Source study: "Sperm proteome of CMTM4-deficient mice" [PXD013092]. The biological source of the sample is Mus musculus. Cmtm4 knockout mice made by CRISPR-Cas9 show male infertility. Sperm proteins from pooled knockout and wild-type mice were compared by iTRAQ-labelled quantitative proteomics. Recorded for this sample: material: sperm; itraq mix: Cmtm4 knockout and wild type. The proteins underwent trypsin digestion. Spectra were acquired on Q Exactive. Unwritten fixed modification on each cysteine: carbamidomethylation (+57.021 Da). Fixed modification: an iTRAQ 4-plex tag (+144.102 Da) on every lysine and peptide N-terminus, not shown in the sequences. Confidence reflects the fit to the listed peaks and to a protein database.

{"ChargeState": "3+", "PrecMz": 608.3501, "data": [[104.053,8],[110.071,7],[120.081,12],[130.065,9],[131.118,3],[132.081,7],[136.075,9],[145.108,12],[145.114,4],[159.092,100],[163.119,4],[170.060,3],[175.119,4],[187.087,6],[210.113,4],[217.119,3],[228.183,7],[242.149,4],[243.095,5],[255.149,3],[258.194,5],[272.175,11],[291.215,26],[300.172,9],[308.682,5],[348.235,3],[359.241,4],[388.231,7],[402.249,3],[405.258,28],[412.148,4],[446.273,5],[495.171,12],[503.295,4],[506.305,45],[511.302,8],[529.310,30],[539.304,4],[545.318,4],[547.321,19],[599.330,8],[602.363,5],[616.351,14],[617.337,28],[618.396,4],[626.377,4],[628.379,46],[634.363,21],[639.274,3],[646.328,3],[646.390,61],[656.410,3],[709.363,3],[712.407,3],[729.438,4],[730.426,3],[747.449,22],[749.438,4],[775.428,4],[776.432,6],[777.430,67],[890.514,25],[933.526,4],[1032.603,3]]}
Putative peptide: LTSTVMLWLQTNK
Confidence in the match: 0.99
Lower-ranked matches: -
Modified residues: only the fixed ones
Calculated mass: 1822.0266 Da
Error: +1.0 ppm
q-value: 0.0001
Protein: F-actin-capping protein subunit beta (Capzb, P47757)
Measured neutral mass: 1822.028 Da
Residues whose order the peaks leave open: none
Peak labels:
291.215,y1
405.258,y2
506.305,y3
634.363,y4
747.449,y5
933.526,y6
258.194,b1
359.241,b2
446.273,b3
547.321,b4
646.390,b5
777.430,b6
890.514,b7
388.231,y2-NH3
616.351,y4-H2O
617.337,y4-NH3
308.682,y4-H2O^2
729.438,y5-H2O
730.426,y5-NH3
529.310,b4-H2O
628.379,b5-H2O
618.396,a5
749.438,a6
242.149,LQ internal
272.175,LW-CO internal
300.172,LW internal
104.053,imm. M
159.092,imm. W
145.108,intact tag